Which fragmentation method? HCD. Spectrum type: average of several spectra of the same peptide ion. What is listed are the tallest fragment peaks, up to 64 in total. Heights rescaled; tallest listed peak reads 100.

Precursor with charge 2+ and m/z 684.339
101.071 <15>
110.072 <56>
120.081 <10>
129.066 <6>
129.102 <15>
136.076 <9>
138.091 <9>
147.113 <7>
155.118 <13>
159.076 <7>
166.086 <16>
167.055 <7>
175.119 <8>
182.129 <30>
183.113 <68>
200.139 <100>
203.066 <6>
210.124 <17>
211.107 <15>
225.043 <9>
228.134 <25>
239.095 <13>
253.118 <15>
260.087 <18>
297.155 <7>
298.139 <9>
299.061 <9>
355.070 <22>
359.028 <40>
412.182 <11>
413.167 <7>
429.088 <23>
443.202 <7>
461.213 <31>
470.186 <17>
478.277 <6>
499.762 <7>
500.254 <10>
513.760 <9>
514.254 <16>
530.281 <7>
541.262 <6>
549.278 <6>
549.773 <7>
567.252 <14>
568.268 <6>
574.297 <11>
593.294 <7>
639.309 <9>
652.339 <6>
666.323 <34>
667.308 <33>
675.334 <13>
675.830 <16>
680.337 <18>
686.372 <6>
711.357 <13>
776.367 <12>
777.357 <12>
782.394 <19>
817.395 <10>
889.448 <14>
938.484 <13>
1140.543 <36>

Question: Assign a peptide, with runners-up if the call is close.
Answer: QVSDGVAHIHASF (99%)

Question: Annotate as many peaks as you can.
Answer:
m/z 166.086: y1
m/z 253.118: y2
m/z 461.213: y4
m/z 574.297: y5
m/z 711.357: y6
m/z 782.394: y7
m/z 938.484: y9
m/z 1140.543: y11
m/z 228.134: b2
m/z 443.202: y4-H2O
m/z 210.124: b2-H2O
m/z 211.107: b2-NH3
m/z 297.155: b3-H2O
m/z 298.139: b3-NH3
m/z 412.182: b4-H2O
m/z 413.167: b4-NH3
m/z 470.186: b5-NH3
m/z 568.268: b6-H2O
m/z 639.309: b7-H2O
m/z 776.367: b8-H2O
m/z 777.357: b8-NH3
m/z 889.448: b9-H2O
m/z 513.760: b10-H2O++
m/z 514.254: b10-NH3++
m/z 549.278: b11-H2O++
m/z 549.773: b11-NH3++
m/z 101.071: a1
m/z 200.139: a2
m/z 675.334: prec-H2O++
m/z 675.830: prec-NH3++
m/z 159.076: internal AS
m/z 203.066: internal SD
m/z 260.087: internal SDG
m/z 110.072: immonium H
m/z 120.081: immonium F

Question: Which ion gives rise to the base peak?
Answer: m/z 200.139 represents a2, namely the first 2 residues (QV), charge 1+, minus CO.

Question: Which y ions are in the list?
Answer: y1, y2, y4, y5, y6, y7, y9 and y11.